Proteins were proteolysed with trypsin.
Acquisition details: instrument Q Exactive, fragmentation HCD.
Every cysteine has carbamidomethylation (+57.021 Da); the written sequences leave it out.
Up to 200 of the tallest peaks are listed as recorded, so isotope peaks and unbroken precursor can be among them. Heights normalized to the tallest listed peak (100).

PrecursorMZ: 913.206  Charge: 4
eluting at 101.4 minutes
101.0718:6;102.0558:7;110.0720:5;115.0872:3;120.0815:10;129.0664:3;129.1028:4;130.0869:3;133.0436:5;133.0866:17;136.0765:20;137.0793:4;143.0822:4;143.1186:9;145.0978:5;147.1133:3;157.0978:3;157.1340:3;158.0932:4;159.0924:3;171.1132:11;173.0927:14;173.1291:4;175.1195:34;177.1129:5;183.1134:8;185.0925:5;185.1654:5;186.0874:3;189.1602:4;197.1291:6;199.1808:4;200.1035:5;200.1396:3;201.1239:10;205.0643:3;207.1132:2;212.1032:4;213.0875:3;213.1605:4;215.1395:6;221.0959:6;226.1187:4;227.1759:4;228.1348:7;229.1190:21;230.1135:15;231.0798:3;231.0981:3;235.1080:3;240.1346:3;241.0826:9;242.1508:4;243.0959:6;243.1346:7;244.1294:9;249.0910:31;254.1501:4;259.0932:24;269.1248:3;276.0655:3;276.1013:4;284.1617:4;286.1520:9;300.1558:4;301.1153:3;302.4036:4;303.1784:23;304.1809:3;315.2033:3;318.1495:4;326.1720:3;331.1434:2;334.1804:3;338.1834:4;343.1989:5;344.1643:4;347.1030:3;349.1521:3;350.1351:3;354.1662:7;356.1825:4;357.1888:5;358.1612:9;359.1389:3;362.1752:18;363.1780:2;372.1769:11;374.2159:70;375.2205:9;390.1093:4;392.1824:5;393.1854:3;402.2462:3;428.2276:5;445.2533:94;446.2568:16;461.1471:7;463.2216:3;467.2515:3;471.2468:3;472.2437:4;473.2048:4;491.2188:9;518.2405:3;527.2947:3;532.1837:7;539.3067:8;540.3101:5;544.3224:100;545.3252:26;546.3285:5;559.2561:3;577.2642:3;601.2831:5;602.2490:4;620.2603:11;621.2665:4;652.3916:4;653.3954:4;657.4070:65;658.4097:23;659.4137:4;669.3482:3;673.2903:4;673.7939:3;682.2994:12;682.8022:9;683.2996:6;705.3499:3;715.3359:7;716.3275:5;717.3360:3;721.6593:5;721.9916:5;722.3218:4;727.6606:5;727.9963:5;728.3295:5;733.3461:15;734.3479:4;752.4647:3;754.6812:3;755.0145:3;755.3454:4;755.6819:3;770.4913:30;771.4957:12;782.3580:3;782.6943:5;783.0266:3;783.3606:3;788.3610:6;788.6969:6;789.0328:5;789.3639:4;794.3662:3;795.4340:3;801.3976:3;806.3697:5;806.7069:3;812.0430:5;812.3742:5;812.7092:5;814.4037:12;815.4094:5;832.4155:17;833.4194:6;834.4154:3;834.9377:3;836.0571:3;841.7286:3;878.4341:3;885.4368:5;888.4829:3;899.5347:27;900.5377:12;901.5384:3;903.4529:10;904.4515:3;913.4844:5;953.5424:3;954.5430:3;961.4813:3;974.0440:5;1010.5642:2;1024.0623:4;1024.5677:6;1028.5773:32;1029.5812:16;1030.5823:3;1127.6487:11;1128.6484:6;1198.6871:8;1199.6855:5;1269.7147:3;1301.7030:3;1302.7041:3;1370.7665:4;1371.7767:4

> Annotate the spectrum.
175.12 → y1 +R
303.18 → y2 +Q
374.22 → y3 +A
445.25 → y4 +A
544.32 → y5 +V
657.41 → y6 +L
770.49 → y7 +L
899.53 → y8 +E
1028.58 → y9 +E
1127.65 → y10 +V
1198.69 → y11 +A
1269.71 → y12 +A
1370.77 → y13 +T
249.09 → b2 +M[+15.9949]T
362.18 → b3 +L
491.22 → b4 +E
620.26 → b5 +E
733.35 → b6 +L
832.42 → b7 +V
903.45 → b8 +A
158.09 → y1-NH3
286.15 → y2-NH3
357.19 → y3-NH3
428.23 → y4-NH3
527.29 → y5-NH3
1010.56 → y9-H2O
185.09 → b2-CH4SO
231.08 → b2-H2O
344.16 → b3-H2O
473.20 → b4-H2O
602.25 → b5-H2O
669.35 → b6-CH4SO
715.34 → b6-H2O
814.40 → b7-H2O
885.44 → b8-H2O
221.10 → a2
334.18 → a3
463.22 → a4
705.35 → a6
115.09 → int(AA-CO)
143.08 → int(AA)
143.12 → int(VA-CO)
145.10 → int(TA-CO)
171.11 → int(VA)
173.09 → int(TA)
173.13 → int(TV-CO)
183.11 → int(TV-H2O)
185.17 → int(LV-CO)
186.09 → int(NA)
197.13 → int(TL-H2O)
199.18 → int(LL-CO)
200.10 → int(AQ)
201.12 → int(TV)
212.10 → int(QT-H2O)
213.16 → int(LV)
215.14 → int(TL)
226.12 → int(TAA-H2O)
227.18 → int(LL)
229.12 → int(VE)
230.11 → int(QT)
231.10 → int(EE-CO)
241.08 → int(EE-H2O)
242.15 → int(AAV)
243.13 → int(LE)
244.13 → int(TAA)
259.09 → int(EE)
276.07 → int(CD)
276.10 → int(M[+15.9949]Q)
300.16 → int(AVE)
301.12 → int(DNA)
331.14 → int(VAC)
343.20 → int(VTAA)
347.10 → int(ACD)
354.17 → int(LEE-H2O)
358.16 → int(VEE)
372.18 → int(LEE)
390.11 → int(CDN)
461.15 → int(ACDN)
471.25 → int(EELV)
518.24 → int(QK[+114.0429]M[+15.9949])
101.07 → immonium Q
102.06 → immonium E
133.04 → immonium C(cam)
304.18 → y2 isotope
363.18 → b3 isotope
375.22 → y3 isotope
446.26 → y4 isotope
545.33 → y5 isotope
546.33 → y5 2nd isotope
621.27 → b5 isotope
658.41 → y6 isotope
659.41 → y6 2nd isotope
734.35 → b6 isotope
771.50 → y7 isotope
815.41 → b7-H2O isotope
833.42 → b7 isotope
834.42 → b7 2nd isotope
900.54 → y8 isotope
901.54 → y8 2nd isotope
904.45 → b8 isotope
1029.58 → y9 isotope
1030.58 → y9 2nd isotope
1128.65 → y10 isotope
1199.69 → y11 isotope
1371.78 → y13 isotope

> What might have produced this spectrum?
M[+15.9949]TLEELVACDNAAQK[+114.0429]M[+15.9949]QTVTAAVEELLVAAQR
Estimated confidence: 0.99

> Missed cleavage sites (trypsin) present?
There are none.

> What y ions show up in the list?
y1, y2, y3, y4, y5, y6, y7, y8, y9, y10, y11, y12 and y13.

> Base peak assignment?
m/z 544.3224 represents y5, namely the last 5 residues (VAAQR), charge 1+.